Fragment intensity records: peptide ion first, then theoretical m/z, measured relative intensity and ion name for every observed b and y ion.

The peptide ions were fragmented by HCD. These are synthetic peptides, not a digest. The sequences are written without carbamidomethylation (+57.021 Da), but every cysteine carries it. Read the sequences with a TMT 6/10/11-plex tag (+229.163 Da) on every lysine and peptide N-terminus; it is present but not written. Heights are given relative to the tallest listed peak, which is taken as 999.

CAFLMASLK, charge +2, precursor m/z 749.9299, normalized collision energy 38
m_z 1123.584; h 100; ann b8+
m_z 1109.659; h 180; ann y8+
m_z 1038.622; h 190; ann y7+
m_z 1010.500; h 220; ann b7+
m_z 923.468; h 300; ann b6+
m_z 891.553; h 270; ann y6+
m_z 852.431; h 509; ann b5+
m_z 778.469; h 500; ann y5+
m_z 721.390; h 749; ann b4+
m_z 647.429; h 460; ann y4+
m_z 608.306; h 909; ann b3+
m_z 576.392; h 539; ann y3+
m_z 489.360; h 320; ann y2+
m_z 461.238; h 589; ann b2+
m_z 390.201; h 709; ann b1+
m_z 376.276; h 999; ann y1+

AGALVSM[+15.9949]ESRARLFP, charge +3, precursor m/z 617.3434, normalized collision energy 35
m_z 728.450; h 110; ann b6+
m_z 641.418; h 440; ann b5+
m_z 603.361; h 270; ann y5+
m_z 542.350; h 999; ann b4+
m_z 488.272; h 170; ann y8++
m_z 429.266; h 400; ann b3+
m_z 423.751; h 460; ann y7++
m_z 358.229; h 60; ann b2+
m_z 301.207; h 130; ann b1+
m_z 263.139; h 190; ann y2+
m_z 120.081; h 420; ann immonium F
m_z 116.071; h 659; ann y1+

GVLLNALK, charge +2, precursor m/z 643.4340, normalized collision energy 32
m_z 999.676; h 110; ann y7+
m_z 910.592; h 420; ann b7+
m_z 900.608; h 609; ann y6+
m_z 797.508; h 490; ann b6+
m_z 787.524; h 679; ann y5+
m_z 726.471; h 490; ann b5+
m_z 674.440; h 999; ann y4+
m_z 612.428; h 799; ann b4+
m_z 560.397; h 430; ann y3+
m_z 500.342; h 130; ann y7++
m_z 499.344; h 969; ann b3+
m_z 489.360; h 490; ann y2+
m_z 386.260; h 949; ann b2+
m_z 376.276; h 969; ann y1+
m_z 287.192; h 330; ann b1+

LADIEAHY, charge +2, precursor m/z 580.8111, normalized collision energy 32
m_z 842.482; h 999; ann b6+
m_z 818.368; h 10; ann y7+
m_z 771.445; h 759; ann b5+
m_z 642.402; h 200; ann b4+
m_z 632.304; h 40; ann y5+
m_z 529.318; h 350; ann b3+
m_z 519.220; h 20; ann y4+
m_z 490.274; h 150; ann b7++
m_z 414.291; h 40; ann b2+
m_z 390.177; h 100; ann y3+
m_z 343.254; h 50; ann b1+
m_z 319.140; h 310; ann y2+
m_z 182.081; h 10; ann y1+

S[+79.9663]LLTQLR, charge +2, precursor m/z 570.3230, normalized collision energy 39
m_z 743.477; h 230; ann y6+
m_z 630.393; h 210; ann y5+
m_z 623.337; h 160; ann b3+
m_z 517.309; h 290; ann y4+
m_z 510.253; h 70; ann b2+
m_z 416.262; h 130; ann y3+
m_z 397.169; h 240; ann b1+
m_z 288.203; h 150; ann y2+
m_z 175.119; h 999; ann y1+